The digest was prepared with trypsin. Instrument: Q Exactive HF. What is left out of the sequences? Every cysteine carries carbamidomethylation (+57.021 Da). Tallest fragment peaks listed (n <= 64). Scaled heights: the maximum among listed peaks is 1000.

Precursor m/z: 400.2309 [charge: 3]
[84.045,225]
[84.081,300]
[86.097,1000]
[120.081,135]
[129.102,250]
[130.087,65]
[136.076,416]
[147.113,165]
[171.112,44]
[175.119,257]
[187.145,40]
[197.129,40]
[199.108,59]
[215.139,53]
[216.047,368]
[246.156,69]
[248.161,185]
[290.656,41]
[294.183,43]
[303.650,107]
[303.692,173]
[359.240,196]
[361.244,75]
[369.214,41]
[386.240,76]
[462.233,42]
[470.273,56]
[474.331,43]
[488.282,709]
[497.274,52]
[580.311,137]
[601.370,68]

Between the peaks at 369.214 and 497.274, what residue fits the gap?
It works out to 128.060, which fits glutamine (Q) (residue mass 128.059).

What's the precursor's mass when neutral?
1197.671 Da; that is (m/z − 1.00728) times 3.

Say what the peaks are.
84.05,imm. E-H2O
86.10,imm. L/I
171.11,a2
175.12,y1
187.15,TL-CO internal
197.13,TL-H2O internal
199.11,b2
215.14,TL internal
246.16,y2
294.18,b3-H2O
359.24,y3
369.21,b4
470.27,y4-H2O
488.28,y4
497.27,b5
580.31,b6-H2O
601.37,y5

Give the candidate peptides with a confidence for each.
PTLGQTIEIAR
Confidence: confident, 99%